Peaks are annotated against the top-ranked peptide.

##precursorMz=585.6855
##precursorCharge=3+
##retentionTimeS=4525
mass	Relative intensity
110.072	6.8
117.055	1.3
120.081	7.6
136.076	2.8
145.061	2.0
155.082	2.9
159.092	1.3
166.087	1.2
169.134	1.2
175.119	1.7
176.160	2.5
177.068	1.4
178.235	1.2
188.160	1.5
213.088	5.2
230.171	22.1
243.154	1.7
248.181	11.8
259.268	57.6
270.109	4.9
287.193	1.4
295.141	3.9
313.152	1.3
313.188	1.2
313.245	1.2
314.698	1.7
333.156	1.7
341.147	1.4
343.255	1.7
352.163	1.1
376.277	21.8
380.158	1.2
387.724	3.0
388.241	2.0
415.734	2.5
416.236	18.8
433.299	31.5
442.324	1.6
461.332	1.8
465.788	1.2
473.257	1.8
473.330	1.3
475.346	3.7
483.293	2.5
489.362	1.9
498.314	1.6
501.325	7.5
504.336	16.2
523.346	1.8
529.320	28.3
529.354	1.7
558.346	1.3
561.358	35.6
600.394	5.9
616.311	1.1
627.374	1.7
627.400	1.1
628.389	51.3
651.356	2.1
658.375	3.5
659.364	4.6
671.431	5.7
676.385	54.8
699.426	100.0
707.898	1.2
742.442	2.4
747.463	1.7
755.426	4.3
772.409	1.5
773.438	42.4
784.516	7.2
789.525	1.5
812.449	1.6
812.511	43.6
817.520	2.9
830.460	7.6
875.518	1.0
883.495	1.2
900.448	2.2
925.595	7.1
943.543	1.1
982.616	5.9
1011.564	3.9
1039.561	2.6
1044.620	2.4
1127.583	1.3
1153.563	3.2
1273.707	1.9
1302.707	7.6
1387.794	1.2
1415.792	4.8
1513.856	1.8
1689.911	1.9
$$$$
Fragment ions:
mz,ion
155.082,internal GP
213.088,internal PN[+0.9840]
230.171,tag ion
270.109,internal GPN[+0.9840]
287.193,b1
341.147,internal PN[+0.9840]GA
376.277,y1
388.241,a2
415.734,y7^2+
416.236,b2
433.299,y2
501.325,a3
504.336,y3
529.320,b3
561.358,y4
600.394,a4
628.389,b4
659.364,y5-NH3
671.431,a5
676.385,y5
699.426,b5
773.438,y6
784.516,a6
812.511,b6
830.460,y7
925.595,b7
943.543,y8
982.616,b8
Assignment: [+229.1629]-GEIVALLGPN[+0.9840]GAGK[+229.1629]
Match probability: 0.99
Modified residues: a TMT 6/10/11-plex tag on the N-terminus, deamidation on N10 and a TMT 6/10/11-plex tag on K14
Formula: C73[13C]8H137N17[15N]2O23
Intensity explained: 72%
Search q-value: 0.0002
Protein match: SkfA peptide export ATP-binding protein SkfE (skfE, O31427)
Protein positions: 29-42
Neutral mass: 1754.035 Da

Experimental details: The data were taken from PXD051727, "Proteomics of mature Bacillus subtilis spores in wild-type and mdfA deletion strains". The sample comes from Bacillus subtilis PY79. Experimental condition: strain: PY79; material: mature spores; extract: high pH reversed-phase peptide fraction; fraction: 5. The proteins underwent trypsin digestion. Spectrometer: Orbitrap Fusion.